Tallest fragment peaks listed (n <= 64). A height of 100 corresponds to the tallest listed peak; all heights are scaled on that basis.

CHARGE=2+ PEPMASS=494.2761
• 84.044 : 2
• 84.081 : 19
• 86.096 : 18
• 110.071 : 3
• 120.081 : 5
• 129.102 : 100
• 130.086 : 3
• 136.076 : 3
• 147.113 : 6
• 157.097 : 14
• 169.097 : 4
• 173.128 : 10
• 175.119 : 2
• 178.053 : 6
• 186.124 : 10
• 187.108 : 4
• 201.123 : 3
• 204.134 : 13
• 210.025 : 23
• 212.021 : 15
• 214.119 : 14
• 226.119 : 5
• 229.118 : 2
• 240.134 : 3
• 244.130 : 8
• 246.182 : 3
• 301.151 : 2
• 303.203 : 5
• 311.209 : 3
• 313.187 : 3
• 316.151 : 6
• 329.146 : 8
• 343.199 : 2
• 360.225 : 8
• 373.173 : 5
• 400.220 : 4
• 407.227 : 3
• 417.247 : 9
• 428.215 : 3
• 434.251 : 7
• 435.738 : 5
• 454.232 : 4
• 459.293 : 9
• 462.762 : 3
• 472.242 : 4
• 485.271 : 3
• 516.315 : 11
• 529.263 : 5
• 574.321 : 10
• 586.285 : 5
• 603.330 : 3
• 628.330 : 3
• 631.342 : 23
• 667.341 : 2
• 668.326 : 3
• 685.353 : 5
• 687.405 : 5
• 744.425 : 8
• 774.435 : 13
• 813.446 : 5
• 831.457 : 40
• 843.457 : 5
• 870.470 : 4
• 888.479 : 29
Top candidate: VGSLDVNVK[Carbamidomethyl] (confidence 0.45); else VGSLD[Carbamidomethyl]VNVK (confidence 0.15)
Neutral mass: 986.538 Da
Annotation (top candidate):
Imm-L/I: 86.096
a(2): 129.102
b(2): 157.097
internal SL-CO: 173.128
y(1)-H2O: 186.124
y(1)-NH3: 187.108
internal SL: 201.123
y(1): 204.134
internal VN: 214.119
b(3)-H2O: 226.119
internal LD: 229.118
b(3): 244.130
y(2): 303.203
internal VNV: 313.187
internal SLD: 316.151
internal DVN: 329.146
internal GSLD: 373.173
y(3)-NH3: 400.220
y(7)-H2O²⁺: 407.227
y(3): 417.247
internal DVNV: 428.215
y(8)-H2O²⁺: 435.738
b(5)-H2O: 454.232
b(5): 472.242
p-H2O²⁺: 485.271
y(4): 516.315
y(5): 631.342
b(7)-H2O: 667.341
b(7)-NH3: 668.326
b(7): 685.353
y(6): 744.425
y(7)-H2O: 813.446
y(7): 831.457
y(8)-H2O: 870.470
y(8): 888.479

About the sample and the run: The sample comes from Mus musculus. Experimental condition: material: keratinocytes; genotype: Cre-inducible TurboID-MAP3K1 transgenic. Digested with trypsin. Acquisition: HCD on Orbitrap Eclipse.